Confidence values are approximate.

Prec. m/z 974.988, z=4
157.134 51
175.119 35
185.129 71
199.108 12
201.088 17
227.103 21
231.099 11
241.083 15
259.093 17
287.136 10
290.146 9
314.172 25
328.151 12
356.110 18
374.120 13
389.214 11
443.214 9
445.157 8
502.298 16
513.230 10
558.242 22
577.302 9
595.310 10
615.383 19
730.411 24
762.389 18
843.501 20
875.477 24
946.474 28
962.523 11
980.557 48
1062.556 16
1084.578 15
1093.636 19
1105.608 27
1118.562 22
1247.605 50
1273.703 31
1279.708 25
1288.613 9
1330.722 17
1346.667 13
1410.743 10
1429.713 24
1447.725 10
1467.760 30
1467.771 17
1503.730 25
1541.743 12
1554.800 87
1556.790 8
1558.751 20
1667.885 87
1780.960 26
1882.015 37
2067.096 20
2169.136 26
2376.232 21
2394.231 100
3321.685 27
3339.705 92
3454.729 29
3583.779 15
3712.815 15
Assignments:
- 175.119: y1
- 290.146: y2
- 389.214: y3
- 502.298: y4
- 615.383: y5
- 730.411: y6
- 843.501: y7
- 980.557: y8
- 1093.636: y9
- 1279.708: y11
- 1410.743: y12
- 1467.760: y13
- 1554.800: y14
- 1667.885: y15
- 1780.960: y16
- 1882.015: y17
- 2067.096: y19
- 1084.578: y20++
- 2394.231: y22
- 3339.705: y30
- 3454.729: y31
- 3583.779: y32
- 3712.815: y33
- 185.129: b2
- 314.172: b3
- 443.214: b4
- 558.242: b5
- 1288.613: b11
- 2376.232: y22-H2O
- 3321.685: y30-H2O
- 157.134: a2
- 199.108: internal PT
- 201.088: internal AE
- 227.103: internal PE
- 231.099: internal ET
- 241.083: internal EE-H2O
- 259.093: internal EE
- 287.136: internal TGQ
- 328.151: internal PET
- 356.110: internal EED-H2O
- 374.120: internal EED
- 445.157: internal AEED
- 513.230: internal PETGQ
Call: LAEEDPTFRTQTNPETGQTIISGMGELHLDIIVDR [99%]
Mods: none
Intensity explained: 74%
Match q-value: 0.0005
Protein match: Elongation factor G (fusA, P80868)

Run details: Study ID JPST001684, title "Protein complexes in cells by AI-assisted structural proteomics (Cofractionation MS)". The sample was sourced from Bacillus subtilis subsp. subtilis str. 168. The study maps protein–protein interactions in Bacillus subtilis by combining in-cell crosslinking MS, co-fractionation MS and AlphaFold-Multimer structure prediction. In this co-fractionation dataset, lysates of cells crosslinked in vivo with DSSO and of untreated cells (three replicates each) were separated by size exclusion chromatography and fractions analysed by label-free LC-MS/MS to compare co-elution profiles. Sample details: strain: 168. Proteins were proteolysed with trypsin. The instrument in this experiment was Q Exactive.